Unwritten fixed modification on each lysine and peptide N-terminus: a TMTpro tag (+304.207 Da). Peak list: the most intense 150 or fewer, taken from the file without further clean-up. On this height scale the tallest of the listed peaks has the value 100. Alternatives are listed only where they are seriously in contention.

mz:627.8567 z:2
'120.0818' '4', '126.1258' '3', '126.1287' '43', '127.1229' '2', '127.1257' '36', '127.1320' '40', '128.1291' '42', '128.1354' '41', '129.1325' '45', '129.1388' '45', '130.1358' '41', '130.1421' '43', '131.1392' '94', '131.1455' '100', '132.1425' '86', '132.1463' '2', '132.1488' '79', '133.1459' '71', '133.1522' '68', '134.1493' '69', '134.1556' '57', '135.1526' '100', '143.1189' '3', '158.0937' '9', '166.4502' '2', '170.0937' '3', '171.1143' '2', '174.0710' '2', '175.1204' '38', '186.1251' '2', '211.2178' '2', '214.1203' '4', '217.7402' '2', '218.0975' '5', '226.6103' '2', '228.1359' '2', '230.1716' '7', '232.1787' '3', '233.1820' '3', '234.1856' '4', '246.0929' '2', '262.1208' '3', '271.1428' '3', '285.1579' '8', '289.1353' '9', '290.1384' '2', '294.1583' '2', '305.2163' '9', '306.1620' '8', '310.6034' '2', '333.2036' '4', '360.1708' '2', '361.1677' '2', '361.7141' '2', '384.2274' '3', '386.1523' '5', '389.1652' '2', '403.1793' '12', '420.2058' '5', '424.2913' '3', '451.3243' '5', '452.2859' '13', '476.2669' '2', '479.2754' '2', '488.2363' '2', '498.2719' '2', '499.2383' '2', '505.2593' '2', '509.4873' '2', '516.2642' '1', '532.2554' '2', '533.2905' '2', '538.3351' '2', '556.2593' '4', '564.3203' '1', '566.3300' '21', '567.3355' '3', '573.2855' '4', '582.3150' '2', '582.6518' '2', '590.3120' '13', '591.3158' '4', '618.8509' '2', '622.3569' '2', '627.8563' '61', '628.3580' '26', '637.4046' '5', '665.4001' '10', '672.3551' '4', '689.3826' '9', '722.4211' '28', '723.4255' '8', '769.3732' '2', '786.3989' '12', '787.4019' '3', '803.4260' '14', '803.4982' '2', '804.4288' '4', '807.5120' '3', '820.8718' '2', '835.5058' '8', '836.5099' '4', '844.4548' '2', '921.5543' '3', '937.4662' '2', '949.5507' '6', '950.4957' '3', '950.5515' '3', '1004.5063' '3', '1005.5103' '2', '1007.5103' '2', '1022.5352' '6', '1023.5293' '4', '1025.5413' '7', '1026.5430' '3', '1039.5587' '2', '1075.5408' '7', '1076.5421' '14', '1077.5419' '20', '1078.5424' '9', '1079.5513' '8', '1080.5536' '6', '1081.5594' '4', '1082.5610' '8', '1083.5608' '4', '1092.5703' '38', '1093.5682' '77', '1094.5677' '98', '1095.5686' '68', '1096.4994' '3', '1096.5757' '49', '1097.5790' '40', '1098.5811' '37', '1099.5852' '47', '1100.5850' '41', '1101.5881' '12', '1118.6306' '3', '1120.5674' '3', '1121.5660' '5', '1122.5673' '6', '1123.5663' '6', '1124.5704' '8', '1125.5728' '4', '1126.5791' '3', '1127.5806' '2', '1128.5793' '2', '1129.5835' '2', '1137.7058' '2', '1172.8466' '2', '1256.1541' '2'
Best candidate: FNVGLNMR
Assignment confidence: 0.99
Modified residues: only the fixed ones
Chemical formula: C49[13C]7H92N14[15N]2O14S
Calculated monoisotopic mass: 1253.6875 Da
Precursor error: +9.0 ppm
Matched intensity: 66%
Backbone bonds with an ion: 7 of 7
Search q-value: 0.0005
Source protein: Citron Rho-interacting kinase (Cit, P49025)
Position in protein: 1391-1398
Neutral mass: 1253.699 Da
Order not shown by the fragments: none
Fragment assignments:
mz,ion
175.1204,y1+
306.1620,y2+
420.2058,y3+
533.2905,y4+
590.3120,y5+
689.3826,y6+
803.4260,y7+
452.2859,b1+
566.3300,b2+
665.4001,b3+
722.4211,b4+
835.5058,b5+
949.5507,b6+
158.0937,y1-NH3+
289.1353,y2-NH3+
403.1793,y3-NH3+
516.2642,y4-NH3+
573.2855,y5-NH3+
672.3551,y6-NH3+
786.3989,y7-NH3+
424.2913,a1+
538.3351,a2+
637.4046,a3+
807.5120,a5+
921.5543,a6+
618.8509,precursor-H2O++
627.8563,precursor++
271.1428,int NVG
285.1579,int GLN
384.2274,int NVGL
120.0818,immonium F
305.2163,intact tag
126.1258,reporter ion
126.1287,reporter ion
127.1229,reporter ion
127.1257,reporter ion
127.1320,reporter ion
128.1291,reporter ion
128.1354,reporter ion
129.1325,reporter ion
129.1388,reporter ion
130.1358,reporter ion
130.1421,reporter ion
131.1392,reporter ion
131.1455,reporter ion
132.1425,reporter ion
132.1463,reporter ion
132.1488,reporter ion
133.1459,reporter ion
133.1522,reporter ion
134.1493,reporter ion
134.1556,reporter ion
135.1526,reporter ion
290.1384,y2-NH3+ isotope
567.3355,b2+ isotope
591.3158,y5+ isotope
628.3580,precursor++ isotope
723.4255,b4+ isotope
787.4019,y7-NH3+ isotope
804.4288,y7+ isotope
836.5099,b5+ isotope
950.5515,b6+ isotope

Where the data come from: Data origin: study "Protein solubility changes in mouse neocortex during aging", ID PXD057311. The specimen is from Mus musculus. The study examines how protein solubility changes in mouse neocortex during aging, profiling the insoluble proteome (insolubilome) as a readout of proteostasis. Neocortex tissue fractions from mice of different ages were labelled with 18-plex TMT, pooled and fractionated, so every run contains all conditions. Conditions of this sample: run type: fraction series; material: neocortex; fraction: basic pH fraction 20. Proteolysis: trypsin. How were the spectra acquired? On Orbitrap Exploris 480, using HCD.